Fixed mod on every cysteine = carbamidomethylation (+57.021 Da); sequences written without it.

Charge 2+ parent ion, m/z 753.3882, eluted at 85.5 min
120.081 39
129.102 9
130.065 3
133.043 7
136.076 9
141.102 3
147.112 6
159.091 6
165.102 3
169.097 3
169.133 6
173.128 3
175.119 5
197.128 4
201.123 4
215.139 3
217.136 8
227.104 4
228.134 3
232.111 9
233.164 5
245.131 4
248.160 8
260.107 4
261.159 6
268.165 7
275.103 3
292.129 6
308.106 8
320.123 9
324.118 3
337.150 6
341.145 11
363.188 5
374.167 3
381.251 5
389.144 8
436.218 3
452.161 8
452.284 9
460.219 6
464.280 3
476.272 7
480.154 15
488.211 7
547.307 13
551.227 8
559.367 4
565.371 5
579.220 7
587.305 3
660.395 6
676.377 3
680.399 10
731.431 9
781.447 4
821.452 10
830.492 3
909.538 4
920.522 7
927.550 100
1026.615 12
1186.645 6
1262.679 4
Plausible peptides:
1) N[+0.9840]GFCVPVAIALDTK (prob. 98%)
Calculated monoisotopic mass: 1504.7596 Da; Explained intensity: 67%; Bond coverage: 11 of 13; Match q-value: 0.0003; Order not shown by the fragments: N1-F3
Fragment annotation:
120.081 39 Imm-F
129.102 9 y1-H2O
130.065 3 unassigned
133.043 7 Imm-C(cam)
136.076 9 unassigned
141.102 3 unassigned
147.112 6 y1
159.091 6 unassigned
165.102 3 unassigned
169.097 3 unassigned
169.133 6 internal VP-CO
173.128 3 unassigned
175.119 5 unassigned
197.128 4 internal VP
201.123 4 unassigned
215.139 3 unassigned
217.136 8 unassigned
227.104 4 unassigned
228.134 3 unassigned
232.111 9 internal CV-CO
233.164 5 unassigned
245.131 4 unassigned
248.160 8 y2
260.107 4 internal CV
261.159 6 unassigned
268.165 7 internal PVA
275.103 3 unassigned
292.129 6 a3
308.106 8 internal FC
320.123 9 b3
324.118 3 unassigned
337.150 6 unassigned
341.145 11 unassigned
363.188 5 y3
374.167 3 unassigned
381.251 5 internal PVAI
389.144 8 unassigned
436.218 3 unassigned
452.161 8 a4
452.284 9 internal PVAIA
460.219 6 unassigned
464.280 3 y9++
476.272 7 y4
480.154 15 b4
488.211 7 unassigned
547.307 13 y5
551.227 8 a5
559.367 4 unassigned
565.371 5 internal PVAIAL
579.220 7 b5
587.305 3 unassigned
660.395 6 y6
676.377 3 unassigned
680.399 10 unassigned
731.431 9 y7
781.447 4 unassigned
821.452 10 unassigned
830.492 3 y8
909.538 4 y9-H2O
920.522 7 unassigned
927.550 100 y9
1026.615 12 y10
1186.645 6 y11
1262.679 4 unassigned

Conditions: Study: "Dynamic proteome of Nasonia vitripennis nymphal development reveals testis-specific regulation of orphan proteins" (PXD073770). The biological source of the sample is Nasonia vitripennis. Protease for the digest: trypsin. Instrument used: Q Exactive HF.